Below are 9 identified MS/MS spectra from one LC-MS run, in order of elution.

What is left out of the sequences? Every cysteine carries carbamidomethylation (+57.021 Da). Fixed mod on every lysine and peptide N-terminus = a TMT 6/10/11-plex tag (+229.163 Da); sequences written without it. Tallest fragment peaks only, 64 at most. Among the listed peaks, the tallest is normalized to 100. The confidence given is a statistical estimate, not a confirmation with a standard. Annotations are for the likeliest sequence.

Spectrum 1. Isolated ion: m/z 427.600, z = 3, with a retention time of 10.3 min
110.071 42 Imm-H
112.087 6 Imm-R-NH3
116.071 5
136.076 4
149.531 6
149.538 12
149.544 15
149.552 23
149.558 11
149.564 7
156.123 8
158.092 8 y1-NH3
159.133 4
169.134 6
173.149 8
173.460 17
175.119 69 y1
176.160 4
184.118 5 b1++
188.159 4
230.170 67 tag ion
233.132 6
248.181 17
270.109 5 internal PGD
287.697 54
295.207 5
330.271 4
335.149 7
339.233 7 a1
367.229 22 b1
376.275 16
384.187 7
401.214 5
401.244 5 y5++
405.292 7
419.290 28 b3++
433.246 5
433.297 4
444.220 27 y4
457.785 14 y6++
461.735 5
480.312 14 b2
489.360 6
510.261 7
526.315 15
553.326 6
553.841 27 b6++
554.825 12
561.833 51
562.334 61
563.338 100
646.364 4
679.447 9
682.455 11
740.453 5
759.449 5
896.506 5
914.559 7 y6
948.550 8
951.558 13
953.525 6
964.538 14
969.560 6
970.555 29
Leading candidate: HLKPGDR - highly likely

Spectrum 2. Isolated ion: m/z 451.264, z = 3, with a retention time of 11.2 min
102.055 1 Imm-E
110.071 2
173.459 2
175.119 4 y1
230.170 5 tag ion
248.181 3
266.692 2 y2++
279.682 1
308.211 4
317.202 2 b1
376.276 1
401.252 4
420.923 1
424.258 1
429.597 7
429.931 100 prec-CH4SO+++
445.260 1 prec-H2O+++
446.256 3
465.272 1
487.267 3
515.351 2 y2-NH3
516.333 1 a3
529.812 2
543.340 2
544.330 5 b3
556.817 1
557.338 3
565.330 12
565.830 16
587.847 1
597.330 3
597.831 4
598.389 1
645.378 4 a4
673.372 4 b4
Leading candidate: SLNEM(ox)KR - highly likely

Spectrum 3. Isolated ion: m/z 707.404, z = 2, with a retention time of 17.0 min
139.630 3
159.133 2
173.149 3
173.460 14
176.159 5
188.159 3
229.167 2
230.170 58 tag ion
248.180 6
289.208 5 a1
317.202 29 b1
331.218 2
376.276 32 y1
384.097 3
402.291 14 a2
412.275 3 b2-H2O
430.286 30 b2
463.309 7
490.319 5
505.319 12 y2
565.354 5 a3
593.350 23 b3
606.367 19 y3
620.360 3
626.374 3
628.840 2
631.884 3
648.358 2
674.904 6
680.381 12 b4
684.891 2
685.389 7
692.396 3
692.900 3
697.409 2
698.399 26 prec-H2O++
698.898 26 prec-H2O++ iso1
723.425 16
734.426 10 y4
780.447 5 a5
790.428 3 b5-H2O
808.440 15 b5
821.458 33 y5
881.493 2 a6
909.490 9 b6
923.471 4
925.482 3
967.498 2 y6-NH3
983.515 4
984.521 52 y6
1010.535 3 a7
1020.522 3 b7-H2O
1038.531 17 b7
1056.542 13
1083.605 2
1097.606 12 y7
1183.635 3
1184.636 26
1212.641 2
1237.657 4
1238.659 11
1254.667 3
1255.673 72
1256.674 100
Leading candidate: SIYSQTEK - almost certain

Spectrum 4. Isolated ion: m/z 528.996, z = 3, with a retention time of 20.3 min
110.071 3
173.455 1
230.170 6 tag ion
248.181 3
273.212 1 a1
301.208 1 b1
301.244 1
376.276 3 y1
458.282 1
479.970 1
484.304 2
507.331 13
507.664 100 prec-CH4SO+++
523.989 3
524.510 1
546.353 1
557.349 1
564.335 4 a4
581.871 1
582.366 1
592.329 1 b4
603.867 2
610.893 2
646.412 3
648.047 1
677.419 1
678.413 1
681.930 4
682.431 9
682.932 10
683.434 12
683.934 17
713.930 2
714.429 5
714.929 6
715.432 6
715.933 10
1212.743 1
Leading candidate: ASGFLM(ox)KK - highly likely

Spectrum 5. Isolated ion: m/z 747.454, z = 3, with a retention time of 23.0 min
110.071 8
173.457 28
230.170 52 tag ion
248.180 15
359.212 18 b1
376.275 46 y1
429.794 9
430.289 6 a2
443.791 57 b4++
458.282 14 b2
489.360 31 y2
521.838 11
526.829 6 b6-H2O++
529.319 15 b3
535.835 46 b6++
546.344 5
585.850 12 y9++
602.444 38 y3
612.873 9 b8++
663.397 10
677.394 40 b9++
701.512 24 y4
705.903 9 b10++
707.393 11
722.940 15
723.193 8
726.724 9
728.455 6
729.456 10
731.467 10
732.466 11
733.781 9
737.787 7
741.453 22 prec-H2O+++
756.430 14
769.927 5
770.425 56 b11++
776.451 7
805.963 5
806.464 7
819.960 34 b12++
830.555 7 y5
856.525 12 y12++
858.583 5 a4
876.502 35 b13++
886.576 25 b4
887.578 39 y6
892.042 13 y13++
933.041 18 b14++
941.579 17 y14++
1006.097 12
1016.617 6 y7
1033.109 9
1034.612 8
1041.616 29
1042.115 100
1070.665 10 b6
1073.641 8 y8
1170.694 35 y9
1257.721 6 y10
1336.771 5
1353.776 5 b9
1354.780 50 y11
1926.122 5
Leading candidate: EVAKPSPGEGEVLLK - almost certain

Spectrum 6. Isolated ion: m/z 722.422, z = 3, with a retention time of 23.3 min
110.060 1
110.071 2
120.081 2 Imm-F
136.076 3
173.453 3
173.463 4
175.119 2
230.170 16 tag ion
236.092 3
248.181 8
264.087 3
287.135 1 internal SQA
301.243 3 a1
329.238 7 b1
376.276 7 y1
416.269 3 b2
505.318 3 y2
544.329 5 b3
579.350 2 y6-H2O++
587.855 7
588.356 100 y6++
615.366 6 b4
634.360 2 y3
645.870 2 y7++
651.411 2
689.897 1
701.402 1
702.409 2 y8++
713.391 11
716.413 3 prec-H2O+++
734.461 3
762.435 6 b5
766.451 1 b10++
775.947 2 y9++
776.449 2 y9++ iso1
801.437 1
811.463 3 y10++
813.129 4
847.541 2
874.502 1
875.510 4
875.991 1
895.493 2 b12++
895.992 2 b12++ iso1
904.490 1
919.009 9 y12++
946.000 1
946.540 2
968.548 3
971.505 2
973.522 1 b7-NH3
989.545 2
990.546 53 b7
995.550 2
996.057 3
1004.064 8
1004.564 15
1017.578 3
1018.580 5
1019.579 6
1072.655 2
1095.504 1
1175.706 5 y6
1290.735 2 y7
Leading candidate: VSQAFLDPSKEEK - almost certain

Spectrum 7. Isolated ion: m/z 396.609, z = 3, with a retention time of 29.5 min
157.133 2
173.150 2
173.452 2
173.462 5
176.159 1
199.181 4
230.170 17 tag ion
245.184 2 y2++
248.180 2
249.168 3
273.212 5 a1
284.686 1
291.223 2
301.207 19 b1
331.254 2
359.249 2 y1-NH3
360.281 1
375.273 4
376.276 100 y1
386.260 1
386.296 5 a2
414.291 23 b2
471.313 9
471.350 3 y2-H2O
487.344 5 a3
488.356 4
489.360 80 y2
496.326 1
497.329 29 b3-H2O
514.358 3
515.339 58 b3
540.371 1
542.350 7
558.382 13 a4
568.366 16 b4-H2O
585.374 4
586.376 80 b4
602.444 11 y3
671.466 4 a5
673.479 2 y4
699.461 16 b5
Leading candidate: ALTALLK - highly likely

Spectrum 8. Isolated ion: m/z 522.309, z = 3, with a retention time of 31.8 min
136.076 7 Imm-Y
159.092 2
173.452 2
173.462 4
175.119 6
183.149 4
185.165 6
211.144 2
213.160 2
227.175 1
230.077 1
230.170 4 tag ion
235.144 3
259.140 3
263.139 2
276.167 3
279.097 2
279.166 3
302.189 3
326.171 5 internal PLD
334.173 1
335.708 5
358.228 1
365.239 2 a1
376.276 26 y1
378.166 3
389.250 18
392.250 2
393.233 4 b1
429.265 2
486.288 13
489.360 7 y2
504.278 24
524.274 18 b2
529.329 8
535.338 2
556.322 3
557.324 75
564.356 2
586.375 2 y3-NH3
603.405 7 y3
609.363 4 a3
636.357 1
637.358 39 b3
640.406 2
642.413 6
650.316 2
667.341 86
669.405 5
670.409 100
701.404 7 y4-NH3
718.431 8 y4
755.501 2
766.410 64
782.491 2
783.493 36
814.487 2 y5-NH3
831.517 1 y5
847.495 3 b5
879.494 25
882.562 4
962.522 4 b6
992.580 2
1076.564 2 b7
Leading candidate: YMLPLDNLK - almost certain

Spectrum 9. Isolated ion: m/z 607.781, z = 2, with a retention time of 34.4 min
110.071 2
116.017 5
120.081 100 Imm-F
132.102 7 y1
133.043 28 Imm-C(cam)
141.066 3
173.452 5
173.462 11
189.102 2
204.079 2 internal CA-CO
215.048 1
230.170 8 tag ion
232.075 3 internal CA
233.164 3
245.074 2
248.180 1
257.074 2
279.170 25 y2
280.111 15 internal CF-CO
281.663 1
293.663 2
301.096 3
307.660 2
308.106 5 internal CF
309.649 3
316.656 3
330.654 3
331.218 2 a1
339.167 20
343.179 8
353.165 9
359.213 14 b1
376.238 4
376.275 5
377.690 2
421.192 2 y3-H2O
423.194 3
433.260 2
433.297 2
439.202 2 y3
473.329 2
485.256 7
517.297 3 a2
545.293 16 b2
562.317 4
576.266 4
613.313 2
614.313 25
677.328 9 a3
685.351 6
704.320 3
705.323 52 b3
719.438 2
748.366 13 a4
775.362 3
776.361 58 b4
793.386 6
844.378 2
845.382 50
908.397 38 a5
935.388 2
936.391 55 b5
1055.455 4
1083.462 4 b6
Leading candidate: EWCACFL - almost certain

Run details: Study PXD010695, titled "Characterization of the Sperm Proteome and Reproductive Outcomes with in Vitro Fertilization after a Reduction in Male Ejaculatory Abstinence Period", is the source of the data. The sample analysed here came from Homo sapiens. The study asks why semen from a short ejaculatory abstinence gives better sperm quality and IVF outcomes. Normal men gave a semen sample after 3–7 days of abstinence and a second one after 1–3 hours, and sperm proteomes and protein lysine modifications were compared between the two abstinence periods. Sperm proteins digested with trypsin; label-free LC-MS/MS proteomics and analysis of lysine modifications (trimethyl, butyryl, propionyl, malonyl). Experimental condition: material: sperm from semen; clinical group: normal. The proteins underwent trypsin digestion. Fragmentation: HCD; instrument: Orbitrap Fusion.